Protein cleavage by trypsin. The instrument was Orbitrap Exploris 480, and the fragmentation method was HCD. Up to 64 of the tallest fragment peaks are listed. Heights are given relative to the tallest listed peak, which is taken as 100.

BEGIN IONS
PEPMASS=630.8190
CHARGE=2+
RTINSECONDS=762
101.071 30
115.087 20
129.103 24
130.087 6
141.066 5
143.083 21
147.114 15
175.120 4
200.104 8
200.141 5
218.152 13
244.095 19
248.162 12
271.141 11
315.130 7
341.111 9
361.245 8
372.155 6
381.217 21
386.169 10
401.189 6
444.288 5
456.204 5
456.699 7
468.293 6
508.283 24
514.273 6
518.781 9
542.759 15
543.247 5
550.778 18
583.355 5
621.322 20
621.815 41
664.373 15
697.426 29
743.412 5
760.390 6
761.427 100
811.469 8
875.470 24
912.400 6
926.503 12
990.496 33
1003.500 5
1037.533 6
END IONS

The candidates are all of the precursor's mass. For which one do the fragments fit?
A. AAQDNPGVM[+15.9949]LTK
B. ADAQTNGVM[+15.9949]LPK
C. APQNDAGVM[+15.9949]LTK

A (AAQDNPGVM[+15.9949]LTK). Matching the b and y ions to the spectrum gives 12 for A, 3 for B and 5 for C.

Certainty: confident, 99%
Peaks accounted for: imm(Q) (101.071), a2 (115.087), y1-18 (129.103), y1-17 (130.087), b2 (143.083), y1 (147.114), internal AQ (200.104), internal QD (244.095), y2 (248.162), b3 (271.141), internal AQD (315.130), y3 (361.245), y7^2+ (381.217), b4 (386.169), internal PGVM[+15.9949] (401.189), y4 (508.283), internal PGVM[+15.9949]L (514.273), y10-18^2+ (550.778), precursor-18^2+ (621.815), y6 (664.373), y7-64 (697.426), y7-18 (743.412), y7 (761.427), y8-64 (811.469), y8 (875.470), y9-64 (926.503), y9 (990.496)